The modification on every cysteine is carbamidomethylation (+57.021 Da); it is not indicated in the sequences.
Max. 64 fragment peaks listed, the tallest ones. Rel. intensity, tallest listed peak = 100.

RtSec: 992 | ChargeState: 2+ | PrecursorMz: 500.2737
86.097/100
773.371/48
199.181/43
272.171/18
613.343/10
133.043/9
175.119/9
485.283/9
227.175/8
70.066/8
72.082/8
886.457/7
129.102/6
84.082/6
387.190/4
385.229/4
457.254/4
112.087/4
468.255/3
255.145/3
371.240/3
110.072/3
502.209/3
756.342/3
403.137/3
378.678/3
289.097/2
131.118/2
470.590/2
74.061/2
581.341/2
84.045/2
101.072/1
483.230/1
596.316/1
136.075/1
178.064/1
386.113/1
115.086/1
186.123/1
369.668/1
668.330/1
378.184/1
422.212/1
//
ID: IICQNVPR
Reliability: 0.99
Chemical formula: C42H74N14O12S
Monoisotopic mass: 998.5331 Da
Mass error: -0.3 ppm
Explained intensity: 88%
Bond coverage: 7 of 7
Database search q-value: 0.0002
Source protein: Isocitrate dehydrogenase [NADP] (CCNA_02607, A0A0H3C9I5)
Protein positions: 112-119
Precursor neutral mass: 998.533 Da
Order not shown by the fragments: none
Peak labels: {"70.066": "immonium P", "72.082": "immonium V", "84.045": "immonium Q-NH3", "86.097": "immonium L/I", "101.072": "immonium Q", "112.087": "immonium R-NH3", "133.043": "immonium C(cam)", "175.119": "y1", "199.181": "a2", "227.175": "b2", "255.145": "y2-NH3", "272.171": "y2", "289.097": "int CQ", "371.240": "y3", "378.678": "y6-NH3^2", "387.190": "y6^2", "403.137": "int CQN", "468.255": "y4-NH3", "485.283": "y4", "502.209": "int CQNV", "596.316": "y5-NH3", "613.343": "y5", "756.342": "y6-NH3", "773.371": "y6", "886.457": "y7"}

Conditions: The sample under study is from Caulobacter vibrioides. Conditions of this sample: strain: NA1000 derivative; material: cells; extract: anti-FLAG co-immunoprecipitation after formaldehyde crosslinking. The enzyme used for digestion was trypsin. Mass spectrometer Q Exactive Plus, fragmentation HCD.